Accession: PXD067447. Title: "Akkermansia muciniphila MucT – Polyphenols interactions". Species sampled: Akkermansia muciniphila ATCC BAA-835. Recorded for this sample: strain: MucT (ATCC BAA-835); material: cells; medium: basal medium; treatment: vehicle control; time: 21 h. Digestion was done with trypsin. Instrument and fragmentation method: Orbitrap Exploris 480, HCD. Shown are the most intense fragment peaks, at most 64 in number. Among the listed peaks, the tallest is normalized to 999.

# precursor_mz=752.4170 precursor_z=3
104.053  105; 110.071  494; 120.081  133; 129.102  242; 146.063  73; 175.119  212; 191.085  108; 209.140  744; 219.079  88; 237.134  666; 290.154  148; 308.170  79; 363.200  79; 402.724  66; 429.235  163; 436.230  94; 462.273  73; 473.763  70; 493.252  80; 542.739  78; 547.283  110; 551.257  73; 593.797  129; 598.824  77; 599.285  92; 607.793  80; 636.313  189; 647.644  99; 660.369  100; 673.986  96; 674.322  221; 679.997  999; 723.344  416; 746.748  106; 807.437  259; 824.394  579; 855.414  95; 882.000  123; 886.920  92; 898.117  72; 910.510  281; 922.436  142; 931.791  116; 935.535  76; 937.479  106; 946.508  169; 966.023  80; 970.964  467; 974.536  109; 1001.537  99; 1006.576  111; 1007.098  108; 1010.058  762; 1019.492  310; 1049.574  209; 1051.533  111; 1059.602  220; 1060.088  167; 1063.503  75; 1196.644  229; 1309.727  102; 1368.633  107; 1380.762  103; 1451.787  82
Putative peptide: HVAQGPLTAALFNKFLKEDR
Match confidence: confident
Mods: none
Formula: C103H163N29O28
Calculated mass: 2254.2222 Da
Precursor error: +3.1 ppm
Intensity explained: 50%
Bonds covered: 14 of 19
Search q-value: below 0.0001
From protein: Serine/threonine protein kinase (Amuc_0078, B2ULD4)
Protein's organism: Akkermansia muciniphila
Observed mass: 2254.229 Da
Assignments: 110.071 -> Imm-H, 120.081 -> Imm-F, 175.119 -> y1, 209.140 -> a2, 237.134 -> b2, 308.170 -> b3, 402.724 -> b8++, 429.235 -> b9-H2O++, 436.230 -> b4, 473.763 -> b10++, 493.252 -> b5, 547.283 -> y4, 598.824 -> y9++, 660.369 -> y5, 746.748 -> precursor-NH3+++, 807.437 -> y6, 882.000 -> y15++, 910.510 -> y16++, 935.535 -> y7, 946.508 -> b10, 966.023 -> y17-NH3++, 974.536 -> y17++, 1001.537 -> y18-NH3++, 1010.058 -> y18++, 1049.574 -> y8, 1059.602 -> b11, 1196.644 -> y9, 1309.727 -> y10, 1380.762 -> y11, 1451.787 -> y12